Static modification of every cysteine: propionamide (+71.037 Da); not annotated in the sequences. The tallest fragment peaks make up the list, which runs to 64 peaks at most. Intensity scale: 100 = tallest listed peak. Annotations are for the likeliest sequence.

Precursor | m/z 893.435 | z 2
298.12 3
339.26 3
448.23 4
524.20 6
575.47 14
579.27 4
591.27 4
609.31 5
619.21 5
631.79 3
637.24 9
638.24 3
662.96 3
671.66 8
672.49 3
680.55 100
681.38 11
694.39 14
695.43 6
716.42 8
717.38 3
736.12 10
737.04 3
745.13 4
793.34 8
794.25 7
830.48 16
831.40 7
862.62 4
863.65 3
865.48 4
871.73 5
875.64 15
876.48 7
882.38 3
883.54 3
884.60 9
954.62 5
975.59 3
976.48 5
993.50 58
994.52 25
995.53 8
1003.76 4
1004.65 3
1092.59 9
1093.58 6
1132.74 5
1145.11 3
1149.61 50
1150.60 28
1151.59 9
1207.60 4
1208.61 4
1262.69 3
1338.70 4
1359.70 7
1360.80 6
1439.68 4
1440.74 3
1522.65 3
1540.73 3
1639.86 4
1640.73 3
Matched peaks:
y12++	680.55
y8+	993.50
y10+	1149.61
y10+ isotope	1150.60
y8+ isotope	994.52
y7+	830.48
y10++	575.47
b6+	694.39
y13-H2O++	736.12
prec-H2O++	884.60
b5+	637.24
y9+	1092.59
y12-H2O++	671.66
b7+	793.34
y6+	716.42
y12+	1359.70
y7+ isotope	831.40
y9+ isotope	1093.58
b4+	524.20
y12+ isotope	1360.80
b6+ isotope	695.43
y8-NH3+	976.48
a5+	609.31
b14+	1639.86
b12+	1439.68
y4+	448.23
y13++	745.13
y5+	579.27
b10+	1207.60
b11+	1338.70
b14+ isotope	1640.73
y11+	1262.69
y6+ isotope	717.38
b12+ isotope	1440.74
b13+	1540.73
b5+ isotope	638.24
y8-H2O+	975.59
y11++	631.79
b13-H2O+	1522.65
b2+	298.12
Possible identities:
* [-17.0265]-QWEPIGVYNHMTTVK | 99%
Elemental formula: C82H120N20O23S
Monoisotopic mass: 1784.8556 Da
Explained intensity: 79%
Cleavages seen: 13 of 14
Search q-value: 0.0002
Measured neutral mass: 1784.855 Da
Order taken from the database: Q1-W2

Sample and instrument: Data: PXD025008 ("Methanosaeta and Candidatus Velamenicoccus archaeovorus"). Recorded for this sample: run type: fraction series; organism: Methanosaeta and Candidatus Velamenicoccus archaeovorus (enrichment culture); material: cells; medium: methanogenic medium with limonene as carbon source; extract: 10 000 S pellet (10kS cells); fraction: gel slice 04. The proteins had been digested by trypsin. Fragment spectra were generated by CID and measured on LTQ Orbitrap Velos. Fragment masses are of low resolution, good to about 0.5 m/z.